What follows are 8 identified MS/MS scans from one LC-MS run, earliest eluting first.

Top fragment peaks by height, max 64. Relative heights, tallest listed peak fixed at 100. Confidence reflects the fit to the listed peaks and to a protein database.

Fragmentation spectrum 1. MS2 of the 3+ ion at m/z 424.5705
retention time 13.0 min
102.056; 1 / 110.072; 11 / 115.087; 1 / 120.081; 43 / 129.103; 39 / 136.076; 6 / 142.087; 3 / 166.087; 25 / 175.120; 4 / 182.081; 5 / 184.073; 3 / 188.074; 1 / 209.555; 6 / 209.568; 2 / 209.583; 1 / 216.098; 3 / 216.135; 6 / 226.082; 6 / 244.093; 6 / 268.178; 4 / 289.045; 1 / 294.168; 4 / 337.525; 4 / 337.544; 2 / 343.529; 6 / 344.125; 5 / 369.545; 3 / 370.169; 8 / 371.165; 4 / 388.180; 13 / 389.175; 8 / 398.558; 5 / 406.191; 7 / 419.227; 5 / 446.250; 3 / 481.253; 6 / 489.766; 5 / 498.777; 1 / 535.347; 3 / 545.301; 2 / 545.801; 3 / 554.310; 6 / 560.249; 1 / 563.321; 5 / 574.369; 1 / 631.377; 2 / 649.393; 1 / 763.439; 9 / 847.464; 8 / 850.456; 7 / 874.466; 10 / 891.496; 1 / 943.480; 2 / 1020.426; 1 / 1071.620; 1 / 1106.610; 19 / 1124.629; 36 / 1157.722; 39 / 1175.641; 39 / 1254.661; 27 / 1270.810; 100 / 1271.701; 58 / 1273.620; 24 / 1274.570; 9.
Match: HRLKNNQSKF [0.99]
Elemental formula: C55H90N20O15 | Precursor mass error: +0.2 ppm | Stretches of unproven order: H1-R2, L3-K4
Annotated peaks:
y1	166.087
b2	294.168
b4	535.347
b4++	268.178
b5	649.393
b6	763.439
b7	891.496
b7++	446.250
b8++	489.766
b9	1106.610
b5-H2O	631.377
b7-NH3	874.466
b8-NH3++	481.253
b9-NH3++	545.301
precursor	1271.701
H immonium	110.072
F immonium	120.081

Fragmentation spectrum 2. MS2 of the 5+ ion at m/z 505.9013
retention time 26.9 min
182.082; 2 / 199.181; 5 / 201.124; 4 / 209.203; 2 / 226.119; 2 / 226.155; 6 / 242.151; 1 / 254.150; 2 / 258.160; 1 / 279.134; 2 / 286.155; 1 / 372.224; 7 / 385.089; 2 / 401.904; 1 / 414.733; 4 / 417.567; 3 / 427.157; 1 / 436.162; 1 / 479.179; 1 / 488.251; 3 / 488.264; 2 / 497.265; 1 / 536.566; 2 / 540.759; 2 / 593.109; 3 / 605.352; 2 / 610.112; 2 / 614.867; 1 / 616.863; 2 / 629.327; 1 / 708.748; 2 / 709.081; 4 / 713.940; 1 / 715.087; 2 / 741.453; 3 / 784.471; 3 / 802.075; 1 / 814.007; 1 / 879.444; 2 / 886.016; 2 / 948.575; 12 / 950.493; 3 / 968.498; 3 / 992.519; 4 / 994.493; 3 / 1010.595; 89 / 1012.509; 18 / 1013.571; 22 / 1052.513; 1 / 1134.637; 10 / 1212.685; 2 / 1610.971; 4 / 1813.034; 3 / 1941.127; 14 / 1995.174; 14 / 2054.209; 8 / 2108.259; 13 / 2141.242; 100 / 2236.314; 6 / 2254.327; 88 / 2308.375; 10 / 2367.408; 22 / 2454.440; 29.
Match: ASIISLKSDKKRKLEAKQEPKQ [0.99]
Elemental formula: C110H197N33O34 | Precursor mass error: +0.0 ppm | Stretches of unproven order: S8-D9, K10-E15, A16-K17, Q18-E19, P20-Q22
Annotated peaks:
y3	372.224
y5	629.327
y7++	414.733
y13	1610.971
y15	1813.034
y16	1941.127
y17	2054.209
y18	2141.242
y19	2254.327
y20	2367.408
y21	2454.440
y19-H2O	2236.314
b3-H2O	254.150
int(SI)	201.124
int(PK)	226.155

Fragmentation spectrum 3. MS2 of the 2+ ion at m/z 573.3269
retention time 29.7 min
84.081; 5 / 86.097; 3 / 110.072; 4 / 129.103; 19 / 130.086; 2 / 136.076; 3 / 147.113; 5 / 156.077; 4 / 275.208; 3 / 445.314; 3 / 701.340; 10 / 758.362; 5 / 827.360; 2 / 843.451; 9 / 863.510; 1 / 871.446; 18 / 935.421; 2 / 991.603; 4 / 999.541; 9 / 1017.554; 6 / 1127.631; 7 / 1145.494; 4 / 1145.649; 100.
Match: LRANMDGLKK [0.90]
Elemental formula: C48H88N16O14S | Precursor mass error: +0.5 ppm | Stretches of unproven order: L1-D6
Annotated peaks:
y1	147.113
y2	275.208
y4	445.314
b6	701.340
b7	758.362
b8	871.446
b9	999.541
y1-H2O	129.103
y1-NH3	130.086
a8	843.451
precursor	1145.649
K-NH3 immonium	84.081
L/I immonium	86.097

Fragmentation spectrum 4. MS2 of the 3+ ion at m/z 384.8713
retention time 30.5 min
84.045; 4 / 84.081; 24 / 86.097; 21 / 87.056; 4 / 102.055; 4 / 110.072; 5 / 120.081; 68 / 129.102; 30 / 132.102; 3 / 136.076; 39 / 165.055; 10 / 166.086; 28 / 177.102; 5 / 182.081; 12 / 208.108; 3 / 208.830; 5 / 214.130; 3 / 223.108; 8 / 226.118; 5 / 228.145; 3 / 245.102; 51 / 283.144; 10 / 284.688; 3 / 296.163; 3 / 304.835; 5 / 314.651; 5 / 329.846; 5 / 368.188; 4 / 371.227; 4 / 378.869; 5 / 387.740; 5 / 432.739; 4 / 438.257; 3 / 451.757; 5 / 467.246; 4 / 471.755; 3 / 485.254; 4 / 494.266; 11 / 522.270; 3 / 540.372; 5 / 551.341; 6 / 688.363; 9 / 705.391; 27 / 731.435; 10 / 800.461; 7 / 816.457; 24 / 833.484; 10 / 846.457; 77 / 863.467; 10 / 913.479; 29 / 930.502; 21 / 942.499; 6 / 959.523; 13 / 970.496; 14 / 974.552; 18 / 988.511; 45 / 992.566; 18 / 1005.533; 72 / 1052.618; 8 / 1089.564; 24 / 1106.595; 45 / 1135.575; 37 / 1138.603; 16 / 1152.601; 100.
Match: RRNGFGKNGF [0.99]
Elemental formula: C50H77N19O13 | Precursor mass error: -2.4 ppm | Stretches of unproven order: R1-N3, G4-F5
Annotated peaks:
y1	166.086
y2	223.108
y5	522.270
b3++	214.130
b6	688.363
b7	816.457
b8	930.502
b9++	494.266
b4-NH3	467.246
b8-NH3	913.479
b9-NH3	970.496
precursor-H2O+++	378.869
precursor	1152.601
K-NH3 immonium	84.081
N immonium	87.056
F immonium	120.081

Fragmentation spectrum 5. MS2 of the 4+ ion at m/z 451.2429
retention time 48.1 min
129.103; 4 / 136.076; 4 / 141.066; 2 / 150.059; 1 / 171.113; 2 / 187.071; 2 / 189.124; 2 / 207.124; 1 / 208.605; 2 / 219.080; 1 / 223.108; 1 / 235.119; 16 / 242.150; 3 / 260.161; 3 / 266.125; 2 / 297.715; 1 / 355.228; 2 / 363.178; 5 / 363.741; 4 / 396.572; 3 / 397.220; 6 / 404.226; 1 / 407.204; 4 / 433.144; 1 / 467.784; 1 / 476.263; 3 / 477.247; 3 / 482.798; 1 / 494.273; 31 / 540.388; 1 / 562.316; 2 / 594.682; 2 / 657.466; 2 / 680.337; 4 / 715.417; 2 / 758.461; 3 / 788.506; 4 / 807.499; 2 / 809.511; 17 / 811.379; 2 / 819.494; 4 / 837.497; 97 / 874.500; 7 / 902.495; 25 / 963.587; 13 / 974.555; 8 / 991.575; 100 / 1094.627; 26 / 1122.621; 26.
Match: RRIPVSQPGMADPHQL [0.99]
Elemental formula: C77H128N26O22S | Precursor mass error: +0.4 ppm | Stretches of unproven order: R1-S6, Q7-P8, A11-D12, Q15-L16
Annotated peaks:
y2	260.161
y3	397.220
y4	494.273
y6	680.337
y7	811.379
b6++	355.228
b8++	467.784
b9	991.575
b10	1122.621
y2-H2O	242.150
y4-H2O	476.263
y4-NH3	477.247
b7-H2O	819.494
b9-NH3	974.555
a9	963.587
a10	1094.627
int(AD)	187.071
int(PH-CO)	207.124
int(PH)	235.119
int(HQ)	266.125
int(PHQ)	363.178

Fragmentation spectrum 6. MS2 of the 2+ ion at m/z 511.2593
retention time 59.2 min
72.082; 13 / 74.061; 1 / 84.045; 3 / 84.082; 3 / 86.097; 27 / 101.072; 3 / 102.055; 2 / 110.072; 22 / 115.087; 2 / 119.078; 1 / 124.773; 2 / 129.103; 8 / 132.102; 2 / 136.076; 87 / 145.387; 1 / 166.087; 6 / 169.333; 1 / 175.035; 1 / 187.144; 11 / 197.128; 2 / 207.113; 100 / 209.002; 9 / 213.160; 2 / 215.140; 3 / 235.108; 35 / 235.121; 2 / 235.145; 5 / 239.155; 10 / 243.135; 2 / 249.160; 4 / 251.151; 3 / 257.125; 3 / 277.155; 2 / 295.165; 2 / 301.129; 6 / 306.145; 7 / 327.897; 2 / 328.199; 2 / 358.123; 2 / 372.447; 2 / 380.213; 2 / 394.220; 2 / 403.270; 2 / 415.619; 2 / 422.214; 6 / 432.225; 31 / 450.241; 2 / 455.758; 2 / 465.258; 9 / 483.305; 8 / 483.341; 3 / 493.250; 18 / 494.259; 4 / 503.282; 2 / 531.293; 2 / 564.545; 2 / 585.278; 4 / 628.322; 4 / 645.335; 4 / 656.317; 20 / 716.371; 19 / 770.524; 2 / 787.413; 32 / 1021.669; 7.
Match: AYAANVHYL [0.99]
Elemental formula: C48H68N12O13 | Precursor mass error: +1.1 ppm | Stretches of unproven order: A1-Y2
Annotated peaks:
y1	132.102
y2	295.165
y3	432.225
y4	531.293
y5	645.335
y6	716.371
y7	787.413
b2	235.108
b3	306.145
y2-H2O	277.155
a2	207.113
int(AAN)	257.125
int(HY)	301.129
int(ANVH)	422.214
V immonium	72.082
L/I immonium	86.097
H immonium	110.072
Y immonium	136.076

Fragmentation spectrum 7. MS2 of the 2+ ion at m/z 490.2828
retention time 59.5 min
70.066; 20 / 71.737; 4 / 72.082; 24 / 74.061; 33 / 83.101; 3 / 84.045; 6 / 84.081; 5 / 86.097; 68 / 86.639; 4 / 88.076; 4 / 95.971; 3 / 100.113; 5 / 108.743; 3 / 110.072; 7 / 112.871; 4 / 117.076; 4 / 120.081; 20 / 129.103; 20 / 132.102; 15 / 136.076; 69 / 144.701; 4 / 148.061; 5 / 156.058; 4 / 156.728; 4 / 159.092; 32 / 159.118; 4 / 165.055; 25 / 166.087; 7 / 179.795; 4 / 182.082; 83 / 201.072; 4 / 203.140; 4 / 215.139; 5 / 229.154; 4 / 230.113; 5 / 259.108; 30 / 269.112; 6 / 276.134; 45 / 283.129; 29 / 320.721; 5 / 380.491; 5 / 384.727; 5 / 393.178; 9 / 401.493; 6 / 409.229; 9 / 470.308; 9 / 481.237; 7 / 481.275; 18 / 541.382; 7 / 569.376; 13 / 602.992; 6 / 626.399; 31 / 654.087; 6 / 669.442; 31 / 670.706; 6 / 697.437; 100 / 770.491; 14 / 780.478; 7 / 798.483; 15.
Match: SRLLVGATY [0.99]
Elemental formula: C44H74N12O13 | Precursor mass error: +1.2 ppm | Stretches of unproven order: S1-L4
Annotated peaks:
y1	182.082
y2	283.129
b4	470.308
b5	569.376
b6	626.399
b7	697.437
b8	798.483
y4-H2O	393.178
b8-H2O	780.478
a5	541.382
a7	669.442
a8	770.491
precursor-H2O++	481.275
int(GAT)	230.113
V immonium	72.082
T immonium	74.061
L/I immonium	86.097
Y immonium	136.076

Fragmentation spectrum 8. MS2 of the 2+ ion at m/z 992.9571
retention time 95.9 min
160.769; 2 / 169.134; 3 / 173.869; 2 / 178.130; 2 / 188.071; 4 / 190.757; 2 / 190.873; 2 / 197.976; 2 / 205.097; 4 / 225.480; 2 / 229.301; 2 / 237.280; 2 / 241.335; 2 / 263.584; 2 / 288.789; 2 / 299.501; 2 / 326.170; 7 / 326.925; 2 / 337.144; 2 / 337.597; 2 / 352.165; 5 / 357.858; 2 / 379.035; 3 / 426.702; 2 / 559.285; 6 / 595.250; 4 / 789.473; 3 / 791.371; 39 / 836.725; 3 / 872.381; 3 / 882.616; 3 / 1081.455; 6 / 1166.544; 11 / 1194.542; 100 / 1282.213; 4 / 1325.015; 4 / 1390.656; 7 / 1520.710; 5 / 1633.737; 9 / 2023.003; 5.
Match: SDRSGMTTGSTLPVEGGFW [0.90]
Elemental formula: C85H129N23O30S | Precursor mass error: +0.0 ppm | Stretches of unproven order: S1-T11, P13-V14, E15-G17
Annotated peaks:
y1	205.097
y2	352.165
y5	595.250
y7	791.371
b11	1081.455
b12	1194.542
b14	1390.656
b17	1633.737
a12	1166.544
int(PVE)	326.170

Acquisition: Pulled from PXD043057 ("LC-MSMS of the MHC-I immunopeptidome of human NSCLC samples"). The sample analysed here came from Homo sapiens. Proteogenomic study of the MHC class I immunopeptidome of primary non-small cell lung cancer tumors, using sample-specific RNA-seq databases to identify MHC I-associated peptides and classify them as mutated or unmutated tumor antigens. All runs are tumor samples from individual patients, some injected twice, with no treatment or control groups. Experimental condition: material: lung tumor tissue; clinical group: non-small cell lung carcinoma; extract: MHC class I immunoprecipitation (W6/32), eluted peptides. The peptides were analyzed without enzymatic digestion. The mass spectrometer used for acquisition was orbitrap.